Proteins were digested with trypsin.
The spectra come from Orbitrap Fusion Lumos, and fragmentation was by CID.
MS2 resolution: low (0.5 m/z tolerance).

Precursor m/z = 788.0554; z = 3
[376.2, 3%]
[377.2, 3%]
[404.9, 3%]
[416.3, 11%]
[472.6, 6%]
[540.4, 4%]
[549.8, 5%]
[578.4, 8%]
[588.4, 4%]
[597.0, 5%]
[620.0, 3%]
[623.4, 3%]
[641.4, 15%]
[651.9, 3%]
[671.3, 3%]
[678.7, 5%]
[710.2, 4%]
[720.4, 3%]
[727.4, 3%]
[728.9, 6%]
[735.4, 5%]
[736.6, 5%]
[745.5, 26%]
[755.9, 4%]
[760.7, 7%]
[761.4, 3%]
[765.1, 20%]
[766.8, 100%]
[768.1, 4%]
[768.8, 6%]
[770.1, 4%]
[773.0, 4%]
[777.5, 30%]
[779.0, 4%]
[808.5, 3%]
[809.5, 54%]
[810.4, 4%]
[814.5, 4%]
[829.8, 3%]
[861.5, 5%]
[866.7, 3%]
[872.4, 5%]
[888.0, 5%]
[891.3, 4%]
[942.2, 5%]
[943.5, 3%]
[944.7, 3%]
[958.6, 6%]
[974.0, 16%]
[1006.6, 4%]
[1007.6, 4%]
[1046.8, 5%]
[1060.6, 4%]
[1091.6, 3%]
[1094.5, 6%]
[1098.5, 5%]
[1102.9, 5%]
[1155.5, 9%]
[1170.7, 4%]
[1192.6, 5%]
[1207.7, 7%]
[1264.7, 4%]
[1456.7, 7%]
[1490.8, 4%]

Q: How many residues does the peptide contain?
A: Its length is 19 residues.

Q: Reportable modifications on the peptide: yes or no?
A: Yes; a TMT 6/10/11-plex tag on the N-terminus and oxidation on M14.

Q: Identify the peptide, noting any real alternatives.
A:
  (+229.16)-FYTPAPPGFGPEHM(+15.99)GDLQR - almost certain, 99%

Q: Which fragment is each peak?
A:
- 416.3: y3
- 540.4: b2
- 549.8: y9²⁺
- 578.4: y10²⁺
- 588.4: y5
- 623.4: b3-H2O
- 641.4: b3
- 651.9: y11²⁺
- 728.9: y13²⁺
- 735.4: y6
- 777.5: y14²⁺
- 809.5: b5
- 810.4: b5+i
- 814.5: b13²⁺
- 861.5: y16²⁺
- 872.4: y7
- 888.0: b14²⁺
- 974.0: b16²⁺
- 1060.6: b8
- 1098.5: y9
- 1155.5: y10
- 1207.7: b9
- 1264.7: b10
- 1456.7: y13
- 1490.8: b12

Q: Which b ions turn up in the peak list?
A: b2, b3, b5, b8, b9, b10, b12, b13, b14 and b16.

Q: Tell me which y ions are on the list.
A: y3, y5, y6, y7, y9, y10, y11, y13, y14 and y16.